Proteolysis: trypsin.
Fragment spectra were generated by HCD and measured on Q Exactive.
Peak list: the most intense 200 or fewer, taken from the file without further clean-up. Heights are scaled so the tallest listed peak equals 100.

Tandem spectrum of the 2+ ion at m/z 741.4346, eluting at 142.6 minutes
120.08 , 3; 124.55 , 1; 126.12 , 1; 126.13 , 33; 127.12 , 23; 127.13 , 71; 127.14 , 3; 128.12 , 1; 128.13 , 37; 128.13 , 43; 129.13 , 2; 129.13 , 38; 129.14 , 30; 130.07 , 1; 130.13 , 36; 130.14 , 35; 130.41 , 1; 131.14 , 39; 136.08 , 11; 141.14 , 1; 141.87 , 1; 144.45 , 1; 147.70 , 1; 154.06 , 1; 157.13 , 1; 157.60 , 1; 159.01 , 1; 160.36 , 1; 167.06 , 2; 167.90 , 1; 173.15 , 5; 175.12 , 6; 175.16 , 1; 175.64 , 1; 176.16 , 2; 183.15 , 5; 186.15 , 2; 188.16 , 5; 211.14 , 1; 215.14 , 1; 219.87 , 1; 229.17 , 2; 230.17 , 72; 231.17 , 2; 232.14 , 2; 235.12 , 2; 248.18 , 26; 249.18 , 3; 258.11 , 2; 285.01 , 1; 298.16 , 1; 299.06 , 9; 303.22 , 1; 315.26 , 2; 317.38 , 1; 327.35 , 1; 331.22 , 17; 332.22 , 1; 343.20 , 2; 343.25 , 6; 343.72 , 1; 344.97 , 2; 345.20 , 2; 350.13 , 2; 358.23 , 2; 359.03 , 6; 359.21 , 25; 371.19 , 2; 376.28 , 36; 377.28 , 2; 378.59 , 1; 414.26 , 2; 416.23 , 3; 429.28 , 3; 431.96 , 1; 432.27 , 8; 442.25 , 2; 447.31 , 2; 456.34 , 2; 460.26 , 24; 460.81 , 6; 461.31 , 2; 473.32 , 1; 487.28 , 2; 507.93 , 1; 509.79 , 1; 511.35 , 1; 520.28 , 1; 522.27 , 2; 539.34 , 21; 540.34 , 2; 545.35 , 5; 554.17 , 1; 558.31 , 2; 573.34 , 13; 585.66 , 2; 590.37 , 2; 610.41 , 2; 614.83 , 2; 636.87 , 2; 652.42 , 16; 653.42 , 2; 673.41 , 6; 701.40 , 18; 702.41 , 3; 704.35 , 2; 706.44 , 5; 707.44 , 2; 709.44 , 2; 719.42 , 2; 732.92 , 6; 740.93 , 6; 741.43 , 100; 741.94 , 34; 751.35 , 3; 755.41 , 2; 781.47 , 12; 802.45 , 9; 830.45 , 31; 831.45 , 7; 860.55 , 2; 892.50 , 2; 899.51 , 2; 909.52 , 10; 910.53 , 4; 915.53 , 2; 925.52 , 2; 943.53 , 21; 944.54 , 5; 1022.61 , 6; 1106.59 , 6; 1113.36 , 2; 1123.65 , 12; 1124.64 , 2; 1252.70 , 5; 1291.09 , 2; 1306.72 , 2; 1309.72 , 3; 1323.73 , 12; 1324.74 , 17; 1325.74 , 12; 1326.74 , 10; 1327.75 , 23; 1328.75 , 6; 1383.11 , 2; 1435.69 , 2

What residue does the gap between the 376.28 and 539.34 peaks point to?
That is a gap of 163.06, so it matches tyrosine (Y) (residue mass 163.06).

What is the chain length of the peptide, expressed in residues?
8 residues.

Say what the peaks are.
376.28  y1 +K[+229.1629]
539.34  y2 +Y
652.42  y3 +L
781.47  y4 +E
909.52  y5 +Q
1022.61  y6 +L
1123.65  y7 +T
359.21  b1 +[+229.1629]-E
460.26  b2 +T
573.34  b3 +L
701.40  b4 +Q
830.45  b5 +E
943.53  b6 +L
1106.59  b7 +Y
892.50  y5-17
442.25  b2-18
925.52  b6-18
331.22  a1
432.27  a2
545.35  a3
673.41  a4
802.45  a5
915.53  a6
732.92  parent-17^2+
741.43  parent^2+
215.14  int TL
258.11  int QE
343.20  int TLQ
371.19  int LQE
136.08  imm Y
230.17  cleaved tag
126.12  reporter
126.13  reporter
127.12  reporter
127.13  reporter
127.14  reporter
128.12  reporter
128.13  reporter
128.13  reporter
129.13  reporter
129.13  reporter
129.14  reporter
130.13  reporter
130.14  reporter
131.14  reporter
231.17  cleaved tag M+1
332.22  a1 M+1
377.28  y1 M+1
540.34  y2 M+1
653.42  y3 M+1
702.41  b4 M+1
741.94  parent^2+ M+1
831.45  b5 M+1
910.53  y5 M+1
944.54  b6 M+1

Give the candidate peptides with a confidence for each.
[+229.1629]-ETLQELYK[+229.1629], high, 99%